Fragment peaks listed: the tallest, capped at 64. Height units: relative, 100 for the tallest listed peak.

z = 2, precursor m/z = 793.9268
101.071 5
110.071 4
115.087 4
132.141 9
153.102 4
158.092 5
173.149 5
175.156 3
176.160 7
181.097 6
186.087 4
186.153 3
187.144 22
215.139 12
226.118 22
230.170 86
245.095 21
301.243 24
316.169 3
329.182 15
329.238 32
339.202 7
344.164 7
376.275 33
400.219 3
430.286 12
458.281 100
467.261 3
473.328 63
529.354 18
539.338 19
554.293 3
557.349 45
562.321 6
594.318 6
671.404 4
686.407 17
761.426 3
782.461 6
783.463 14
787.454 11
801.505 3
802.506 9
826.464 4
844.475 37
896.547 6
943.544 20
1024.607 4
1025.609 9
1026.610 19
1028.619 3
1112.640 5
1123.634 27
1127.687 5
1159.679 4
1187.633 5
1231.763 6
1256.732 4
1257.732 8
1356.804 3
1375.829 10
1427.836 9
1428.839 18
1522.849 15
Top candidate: TINAPM(+15.99)VGTFYK(+229.16), very high, 99%
Precursor neutral mass: 1585.839 Da
Fragment matches: 230.17 [tag ion], 844.48 [y5], 376.28 [y1], 1123.63 [y8-64], 187.14 [a2], 943.54 [y6], 539.34 [y2], 686.41 [y3], 329.18 [b3], 215.14 [b2], 787.45 [y4], 344.16 [internal-PM(+15.99)V], 562.32 [y8-64^2], 594.32 [y8^2], 1187.63 [y8], 826.46 [y5-18], 400.22 [b4]

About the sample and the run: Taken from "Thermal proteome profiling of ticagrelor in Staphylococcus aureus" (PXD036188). Organism: Staphylococcus aureus. Recorded for this sample: tmt mix: ticagrelor doses and temperatures (2D thermal proteome profiling). The peptides result from digestion with trypsin. Measured on Q Exactive.